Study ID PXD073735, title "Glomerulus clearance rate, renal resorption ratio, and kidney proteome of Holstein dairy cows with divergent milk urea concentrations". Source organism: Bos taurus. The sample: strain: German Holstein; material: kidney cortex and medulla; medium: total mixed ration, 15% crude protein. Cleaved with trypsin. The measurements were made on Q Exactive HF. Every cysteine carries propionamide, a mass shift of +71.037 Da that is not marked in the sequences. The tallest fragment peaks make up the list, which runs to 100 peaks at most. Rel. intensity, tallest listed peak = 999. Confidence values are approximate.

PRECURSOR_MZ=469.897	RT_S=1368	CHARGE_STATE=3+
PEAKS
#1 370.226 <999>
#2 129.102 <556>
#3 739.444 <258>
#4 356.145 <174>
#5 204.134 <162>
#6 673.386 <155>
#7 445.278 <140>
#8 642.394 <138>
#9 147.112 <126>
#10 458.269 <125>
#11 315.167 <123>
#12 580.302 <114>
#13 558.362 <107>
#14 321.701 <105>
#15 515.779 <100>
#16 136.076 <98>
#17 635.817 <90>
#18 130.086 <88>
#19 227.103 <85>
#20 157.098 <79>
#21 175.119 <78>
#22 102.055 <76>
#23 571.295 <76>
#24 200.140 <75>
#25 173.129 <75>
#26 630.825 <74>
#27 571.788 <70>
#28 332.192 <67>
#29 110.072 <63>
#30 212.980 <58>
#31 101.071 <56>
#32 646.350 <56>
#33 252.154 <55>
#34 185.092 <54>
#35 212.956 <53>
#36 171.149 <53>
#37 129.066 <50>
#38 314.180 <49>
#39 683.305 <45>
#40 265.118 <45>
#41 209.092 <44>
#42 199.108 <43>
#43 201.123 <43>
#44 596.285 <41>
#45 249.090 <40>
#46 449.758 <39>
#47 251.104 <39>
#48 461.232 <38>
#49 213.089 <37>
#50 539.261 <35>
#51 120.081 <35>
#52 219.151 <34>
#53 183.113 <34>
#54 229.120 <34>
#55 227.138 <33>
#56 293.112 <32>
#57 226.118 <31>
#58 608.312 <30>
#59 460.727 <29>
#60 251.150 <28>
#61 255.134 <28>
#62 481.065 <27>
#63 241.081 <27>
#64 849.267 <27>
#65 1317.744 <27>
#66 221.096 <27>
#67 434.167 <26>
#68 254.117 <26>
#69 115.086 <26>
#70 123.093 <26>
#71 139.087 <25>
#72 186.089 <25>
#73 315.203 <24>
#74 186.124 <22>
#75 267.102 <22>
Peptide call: M(+15.99)TEDNKDLLQGK [0.99]
Theoretical neutral mass: 1406.6711 Da | Share of listed intensity explained: 40% | Cleavages seen: 10 of 11 | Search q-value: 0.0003 | Source protein: Protein disulfide-isomerase A3 (PDIA3, P38657) | Location: 247-258 | Specificity: one end was not made by the enzyme
Fragment assignments: 101.071 immonium Q; 102.055 immonium E; 129.102 y1-H2O+; 130.086 y1-NH3+; 147.112 y1+; 185.092 b2-CH4SO+; 186.124 y2-H2O+; 204.134 y2+; 221.096 a2+; 249.090 b2+; 314.180 y3-H2O+; 315.167 y3-NH3+; 332.192 y3+; 445.278 y4+; 449.758 y8-NH3++; 458.269 y8++; 515.779 y9++; 558.362 y5+; 571.295 y10-H2O++; 571.788 y10-NH3++; 580.302 y10++; 630.825 y11++; 673.386 y6+